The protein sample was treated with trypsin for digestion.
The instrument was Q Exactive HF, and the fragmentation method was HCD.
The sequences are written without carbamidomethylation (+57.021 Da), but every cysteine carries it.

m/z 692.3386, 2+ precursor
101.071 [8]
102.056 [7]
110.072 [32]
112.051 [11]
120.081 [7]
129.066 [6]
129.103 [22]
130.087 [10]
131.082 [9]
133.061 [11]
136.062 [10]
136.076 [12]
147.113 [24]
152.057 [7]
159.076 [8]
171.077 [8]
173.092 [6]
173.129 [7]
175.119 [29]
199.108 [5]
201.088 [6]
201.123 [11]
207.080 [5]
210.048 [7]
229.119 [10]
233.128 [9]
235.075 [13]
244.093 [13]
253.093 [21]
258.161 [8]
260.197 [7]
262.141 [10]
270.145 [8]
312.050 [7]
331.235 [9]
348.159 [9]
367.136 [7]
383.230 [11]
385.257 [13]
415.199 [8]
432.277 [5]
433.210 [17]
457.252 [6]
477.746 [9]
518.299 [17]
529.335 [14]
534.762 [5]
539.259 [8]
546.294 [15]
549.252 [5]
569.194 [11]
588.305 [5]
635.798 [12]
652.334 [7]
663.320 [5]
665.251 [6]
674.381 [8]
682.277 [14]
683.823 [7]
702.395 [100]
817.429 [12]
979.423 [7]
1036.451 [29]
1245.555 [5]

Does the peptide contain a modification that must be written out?
Modifications to report: none.

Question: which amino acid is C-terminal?
R = arginine.

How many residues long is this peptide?
Number of residues: 12.

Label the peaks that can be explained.
| m/z | ion |
|---|---|
| 175.119 | y1 +R |
| 385.257 | y3 +PI |
| 702.395 | y6 +PGY |
| 817.429 | y7 +D |
| 477.746 | y8++ +H |
| 534.762 | y9++ +N |
| 635.798 | y11++ +SD |
| 201.123 | b2 +IS |
| 682.277 | b6 |
| 588.305 | y5-NH3 |
| 549.252 | b5-H2O |
| 665.251 | b6-NH3 |
| 173.129 | a2 |
| 683.823 | precursor-NH3++ |
| 367.136 | internal DNH |
| 415.199 | internal PGYP |
| 110.072 | H immonium |
| 136.076 | Y immonium |

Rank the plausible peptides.
ISDNHDPGYPIR (99%)

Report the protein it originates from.
L-2-hydroxyglutarate dehydrogenase, mitochondrial (Y45G12B.3, Q9N4Z0, Caenorhabditis elegans), residues 199 to 210 (other genes whose proteins hold it: 1).

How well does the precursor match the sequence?
Referenced to the computed m/z of 692.3362, the error is +3.4 ppm.

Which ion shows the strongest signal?
The ion at m/z 702.395 is y6, corresponding to the last 6 residues (PGYPIR), charge 1+.

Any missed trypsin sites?
Zero.